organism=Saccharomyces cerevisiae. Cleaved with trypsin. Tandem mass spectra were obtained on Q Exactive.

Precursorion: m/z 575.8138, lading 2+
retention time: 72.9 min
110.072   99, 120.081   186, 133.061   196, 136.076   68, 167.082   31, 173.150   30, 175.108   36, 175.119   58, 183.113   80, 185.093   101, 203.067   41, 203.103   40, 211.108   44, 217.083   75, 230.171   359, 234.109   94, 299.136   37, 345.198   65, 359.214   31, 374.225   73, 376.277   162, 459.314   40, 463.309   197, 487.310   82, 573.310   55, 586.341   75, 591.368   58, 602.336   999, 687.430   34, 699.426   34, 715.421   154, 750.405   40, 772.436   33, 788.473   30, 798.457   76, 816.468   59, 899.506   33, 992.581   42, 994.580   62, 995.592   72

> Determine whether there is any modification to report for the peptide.
Yes; a TMT 6/10/11-plex tag on the N-terminus.

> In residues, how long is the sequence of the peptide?
It contains 9 residues.

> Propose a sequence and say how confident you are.
  (+229.16)-GSIDITTTN (confidence 99%)

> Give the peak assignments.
{"y1": 133.061, "int(TT-CO)": 175.108, "int(TT-H2O)": 185.093, "int(TT)": 203.103, "y2-NH3": 217.083, "tag ion": 230.171, "y2": 234.109, "b2": 374.225, "a3": 459.314, "b3": 487.310, "b4": 602.336, "a5": 687.430, "b5": 715.421, "a6": 788.473, "b6-H2O": 798.457, "b6": 816.468, "b7-H2O": 899.506}

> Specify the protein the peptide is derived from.
Heat shock protein 60, mitochondrial (HSP60, P19882), residues 372 to 380.

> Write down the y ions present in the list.
y1 and y2.

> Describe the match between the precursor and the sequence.
Computed m/z 575.8113, giving +4.4 ppm error.